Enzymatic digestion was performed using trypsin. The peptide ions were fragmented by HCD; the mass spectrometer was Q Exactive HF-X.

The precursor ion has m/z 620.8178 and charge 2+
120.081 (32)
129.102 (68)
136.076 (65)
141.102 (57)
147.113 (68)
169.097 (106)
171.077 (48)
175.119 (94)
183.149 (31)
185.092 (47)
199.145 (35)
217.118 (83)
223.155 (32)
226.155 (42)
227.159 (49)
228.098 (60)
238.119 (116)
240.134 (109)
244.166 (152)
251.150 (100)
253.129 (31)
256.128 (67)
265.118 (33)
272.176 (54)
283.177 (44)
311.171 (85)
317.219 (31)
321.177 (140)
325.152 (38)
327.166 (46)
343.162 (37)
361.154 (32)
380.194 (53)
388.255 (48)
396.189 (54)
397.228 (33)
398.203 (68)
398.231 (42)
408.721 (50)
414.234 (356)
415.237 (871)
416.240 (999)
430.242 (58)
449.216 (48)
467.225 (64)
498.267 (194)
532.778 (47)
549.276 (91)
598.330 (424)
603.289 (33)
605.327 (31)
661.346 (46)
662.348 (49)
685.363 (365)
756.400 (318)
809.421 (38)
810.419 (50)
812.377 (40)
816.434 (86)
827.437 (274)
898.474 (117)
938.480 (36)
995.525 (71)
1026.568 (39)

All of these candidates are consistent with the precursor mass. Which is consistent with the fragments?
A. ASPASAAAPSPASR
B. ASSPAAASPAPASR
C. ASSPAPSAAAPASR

B. The counts of b and y ions that match are 7 for A, 10 for B and 7 for C.

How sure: firm
Interpreted peaks: y(1) 175.119; b(3)-18 228.098; SPA-18 internal 238.119; PAA internal 240.134; SPA internal 256.128; PAAA internal 311.171; b(4)-18 325.152; SPAA internal 327.166; b(4) 343.162; b(5)-18 396.189; PAAAS internal 398.203; y(4) 430.242; b(6)-18 467.225; y(11)^2+ 498.267; y(12)-18^2+ 532.778; y(6) 598.330; y(7) 685.363; y(8) 756.400; y(9)-18 809.421; y(9) 827.437; y(10) 898.474; y(11) 995.525